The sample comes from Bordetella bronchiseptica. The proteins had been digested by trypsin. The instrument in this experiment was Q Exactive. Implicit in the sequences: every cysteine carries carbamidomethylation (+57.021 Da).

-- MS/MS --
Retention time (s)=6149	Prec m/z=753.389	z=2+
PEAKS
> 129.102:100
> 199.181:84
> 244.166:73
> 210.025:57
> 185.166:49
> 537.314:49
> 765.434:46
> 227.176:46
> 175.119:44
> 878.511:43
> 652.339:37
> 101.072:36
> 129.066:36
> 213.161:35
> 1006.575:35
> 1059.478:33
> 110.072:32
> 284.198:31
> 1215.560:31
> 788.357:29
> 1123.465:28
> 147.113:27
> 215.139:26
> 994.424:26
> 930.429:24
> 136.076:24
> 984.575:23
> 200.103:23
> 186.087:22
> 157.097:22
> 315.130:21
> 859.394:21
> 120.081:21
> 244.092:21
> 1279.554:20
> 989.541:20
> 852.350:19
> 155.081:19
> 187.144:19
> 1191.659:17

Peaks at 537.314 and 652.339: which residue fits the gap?
The gap amounts to 115.025; the matching residue is aspartate (D) at residue mass 115.027.

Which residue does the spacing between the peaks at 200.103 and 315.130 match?
gap=115.027; residue=aspartate (D); residue mass=115.027

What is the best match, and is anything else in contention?
AGADGQQLLDAYRK
Assignment confidence: 99%

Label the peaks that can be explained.
129.102 (y1-H2O), 537.314 (y4), 765.434 (y6), 878.511 (y7), 652.339 (y5), 101.072 (a2), 129.066 (b2), 1006.575 (y8), 147.113 (y1), 136.076 (imm. Y), 200.103 (b3), 315.130 (b4), 244.092 (GAD internal), 989.541 (y8-NH3), 1191.659 (y10)
Apparently also in the isolation window: LIGVEAAGEGM[Oxidation]ETGR, charge 2, m/z 753.36; its peaks: 175.119 (y1), 227.176 (b2), 284.198 (b3), 852.350 (y8), 994.424 (y10), 1123.465 (y11), 1279.554 (y13)